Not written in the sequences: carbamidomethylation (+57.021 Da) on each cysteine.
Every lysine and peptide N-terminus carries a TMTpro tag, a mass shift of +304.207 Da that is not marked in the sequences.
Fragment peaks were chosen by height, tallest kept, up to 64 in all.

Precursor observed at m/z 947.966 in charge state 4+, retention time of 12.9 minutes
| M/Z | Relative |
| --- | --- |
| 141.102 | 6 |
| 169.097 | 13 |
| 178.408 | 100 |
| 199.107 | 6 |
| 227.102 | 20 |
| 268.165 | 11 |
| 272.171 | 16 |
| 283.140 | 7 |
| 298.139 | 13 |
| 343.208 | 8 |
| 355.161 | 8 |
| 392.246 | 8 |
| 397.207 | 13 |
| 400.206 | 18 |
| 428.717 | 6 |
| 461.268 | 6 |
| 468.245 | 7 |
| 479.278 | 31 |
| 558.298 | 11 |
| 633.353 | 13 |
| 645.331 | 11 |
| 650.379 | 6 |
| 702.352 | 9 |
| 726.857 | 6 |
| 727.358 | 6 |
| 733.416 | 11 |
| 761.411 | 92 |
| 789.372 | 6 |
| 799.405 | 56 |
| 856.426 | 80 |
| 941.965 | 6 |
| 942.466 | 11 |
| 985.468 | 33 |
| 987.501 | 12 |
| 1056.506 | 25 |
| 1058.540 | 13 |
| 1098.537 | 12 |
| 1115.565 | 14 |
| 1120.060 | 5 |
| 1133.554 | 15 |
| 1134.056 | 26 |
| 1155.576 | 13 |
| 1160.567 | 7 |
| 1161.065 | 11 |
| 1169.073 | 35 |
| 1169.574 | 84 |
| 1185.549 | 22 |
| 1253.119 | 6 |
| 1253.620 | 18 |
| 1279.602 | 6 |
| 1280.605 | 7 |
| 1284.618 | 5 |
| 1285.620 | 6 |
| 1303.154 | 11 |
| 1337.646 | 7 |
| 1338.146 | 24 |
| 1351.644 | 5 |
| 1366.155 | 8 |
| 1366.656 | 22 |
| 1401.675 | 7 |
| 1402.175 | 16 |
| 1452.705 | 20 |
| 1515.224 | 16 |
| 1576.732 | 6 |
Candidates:
- SSPGQPEAGPEGAQERPSQAAPAVEAEGPGSSQAPR [high, 99%]
Molecular formula: C151[13C]7H251N47[15N]2O59; Matched intensity: 83%; Bond coverage: 22 of 35; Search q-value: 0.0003; From protein: Alpha-taxilin (TXLNA, P40222); Precursor neutral mass: 3787.835 Da
Ion assignments:
int(AP-CO) 141.102
int(AP) 169.097
int(PE-CO) 199.107
int(PE) 227.102
int(PAV) 268.165
y2 272.171
int(PGQ) 283.140
int(PEA) 298.139
y3 343.208
int(QPE) 355.161
b1 392.246
int(PAVE) 397.207
y8 2+ 400.206
y9 2+ 428.717
b2-H2O 461.268
int(PAVEA) 468.245
b2 479.278
y5 558.298
b4 633.353
y6 645.331
y7 702.352
y15 2+ 726.857
y15 2+ 13C 727.358
a5 733.416
b5 761.411
y8 799.405
y9 856.426
b16 2+ 941.965
b16 2+ 13C 942.466
y10 985.468
b7 987.501
y11 1056.506
b8 1058.540
b9-NH3 1098.537
b9 1115.565
b20 2+ 1133.554
b20 2+ 13C 1134.056
y23 2+ 1160.567
y23 2+ 13C 1161.065
b21 2+ 1169.073
b21 2+ 13C 1169.574
y12 1185.549
b23 2+ 1253.119
b23 2+ 13C 1253.620
y26-NH3 2+ 1280.605
y13 1284.618
y13 13C 1285.620
y27 2+ 1337.646
y28 2+ 1366.155
y28 2+ 13C 1366.656
y29 2+ 1401.675
y29 2+ 13C 1402.175
y15 1452.705

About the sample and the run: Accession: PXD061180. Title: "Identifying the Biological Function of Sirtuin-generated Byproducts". Sample from Homo sapiens. Recorded for this sample: strain: HCT116; material: cell lysate; extract: soluble fraction after 48-58 °C heat gradient; multiplexed treatments: water control, O-acetyl-ADP-ribose, ADP-ribose, nicotinamide, NAD, AMP (1 mM each). The protein sample was treated with trypsin for digestion. Fragment spectra were generated by HCD and measured on Orbitrap Fusion Lumos.